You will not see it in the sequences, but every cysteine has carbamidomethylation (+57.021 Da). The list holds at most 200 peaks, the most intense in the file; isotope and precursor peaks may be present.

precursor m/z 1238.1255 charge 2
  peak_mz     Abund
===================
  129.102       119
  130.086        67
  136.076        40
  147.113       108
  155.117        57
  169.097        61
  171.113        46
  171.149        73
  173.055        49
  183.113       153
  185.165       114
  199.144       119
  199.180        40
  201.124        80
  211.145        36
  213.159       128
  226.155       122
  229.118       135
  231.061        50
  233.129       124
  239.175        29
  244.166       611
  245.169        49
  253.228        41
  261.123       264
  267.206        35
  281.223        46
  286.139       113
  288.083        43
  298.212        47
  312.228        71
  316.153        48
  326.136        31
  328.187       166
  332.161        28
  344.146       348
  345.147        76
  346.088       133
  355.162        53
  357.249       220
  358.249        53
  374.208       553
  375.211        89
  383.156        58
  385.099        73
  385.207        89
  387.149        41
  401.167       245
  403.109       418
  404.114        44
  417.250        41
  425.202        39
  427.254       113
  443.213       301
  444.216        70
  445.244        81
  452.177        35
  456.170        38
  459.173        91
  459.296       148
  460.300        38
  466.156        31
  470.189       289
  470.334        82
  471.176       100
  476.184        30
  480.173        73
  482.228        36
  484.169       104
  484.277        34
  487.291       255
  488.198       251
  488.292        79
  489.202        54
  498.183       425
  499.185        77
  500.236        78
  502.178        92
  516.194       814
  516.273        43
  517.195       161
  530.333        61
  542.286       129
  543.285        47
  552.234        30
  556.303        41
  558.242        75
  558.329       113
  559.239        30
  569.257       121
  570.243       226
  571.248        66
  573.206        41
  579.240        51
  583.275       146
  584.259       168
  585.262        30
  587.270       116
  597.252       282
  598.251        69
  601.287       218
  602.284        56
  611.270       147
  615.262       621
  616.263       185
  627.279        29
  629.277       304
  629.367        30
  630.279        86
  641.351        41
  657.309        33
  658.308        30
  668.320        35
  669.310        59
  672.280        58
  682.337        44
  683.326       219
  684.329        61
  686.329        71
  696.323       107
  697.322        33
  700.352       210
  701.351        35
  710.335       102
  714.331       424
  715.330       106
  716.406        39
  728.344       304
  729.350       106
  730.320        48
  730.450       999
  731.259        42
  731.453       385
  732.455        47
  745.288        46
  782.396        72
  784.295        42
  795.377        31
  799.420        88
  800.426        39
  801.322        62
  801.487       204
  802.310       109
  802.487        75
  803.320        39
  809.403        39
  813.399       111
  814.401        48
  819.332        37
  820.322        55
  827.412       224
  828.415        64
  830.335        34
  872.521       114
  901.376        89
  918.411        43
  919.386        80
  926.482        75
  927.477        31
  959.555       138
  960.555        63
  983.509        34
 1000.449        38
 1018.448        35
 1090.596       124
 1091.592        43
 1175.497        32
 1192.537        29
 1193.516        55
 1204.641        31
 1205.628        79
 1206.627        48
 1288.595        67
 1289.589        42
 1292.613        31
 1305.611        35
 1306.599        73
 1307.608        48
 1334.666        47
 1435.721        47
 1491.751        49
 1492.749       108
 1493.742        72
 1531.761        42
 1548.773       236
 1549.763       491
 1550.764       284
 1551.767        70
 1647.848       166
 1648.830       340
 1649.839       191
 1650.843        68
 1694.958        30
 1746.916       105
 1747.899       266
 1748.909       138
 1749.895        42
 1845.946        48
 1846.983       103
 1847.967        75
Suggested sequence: IGDDDIVVVGGTEN[Deamidated]MSAAPYLLPK (confidence 95%)
Mods: deamidation on N14
Molecular formula: C109H175N25O38S
Monoisotopic mass: 2474.2251 Da
Intensity explained: 58%
Cleavages seen: 21 of 23
Order taken from the database: I1-G2, P19-Y20
Labelled peaks: 129.102 y1-H2O; 130.086 y1-NH3; 136.076 imm. Y; 147.113 y1; 171.113 b2; 226.155 y2-H2O; 244.166 y2; 245.169 y2 13C; 286.139 b3; 288.083 int GDD; 298.212 int VVV; 312.228 int IVV; 328.187 int DIV; 332.161 int APY; 344.146 int DDI; 345.147 int DDI 13C; 346.088 int DDD; 357.249 y3; 358.249 y3 13C; 374.208 int PYL; 375.211 int PYL 13C; 383.156 b4-H2O; 401.167 b4; 403.109 int GDDD; 404.114 int GDDD 13C; 427.254 int DIVV; 443.213 int DDIV; 444.216 int DDIV 13C; 445.244 int APYL; 459.173 int DDDI; 470.334 y4; 487.291 int PYLL; 488.198 a5; 488.292 int PYLL 13C; 489.202 a5 13C; 498.183 b5-H2O; 499.185 b5-H2O 13C; 516.194 b5; 517.195 b5 13C; 601.287 a6; 611.270 b6-H2O; 629.277 b6; 630.279 b6 13C; 700.352 a7; 701.351 a7 13C; 710.335 b7-H2O; 728.344 b7; 729.350 b7 13C; 730.450 y6; 731.453 y6 13C; 732.455 y6 13C2; 799.420 a8; 800.426 a8 13C; 801.487 y7; 802.487 y7 13C; 809.403 b8-H2O; 827.412 b8; 828.415 b8 13C; 872.521 y8; 926.482 b9; 927.477 b9 13C; 959.555 y9; 960.555 y9 13C; 983.509 b10; 1090.596 y10; 1091.592 y10 13C; 1205.628 y11; 1206.627 y11 13C; 1334.666 y12; 1435.721 y13; 1492.749 y14; 1493.742 y14 13C; 1531.761 y15-H2O; 1549.763 y15; 1550.764 y15 13C; 1551.767 y15 13C2; 1648.830 y16; 1649.839 y16 13C; 1650.843 y16 13C2; 1747.899 y17; 1748.909 y17 13C

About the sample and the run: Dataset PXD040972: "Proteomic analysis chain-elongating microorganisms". Recorded for this sample: organism: Clostridium kluyveri-dominated enrichment culture; material: cell pellet; medium: mineral medium. Protein cleavage by trypsin. Acquisition: HCD on Q Exactive.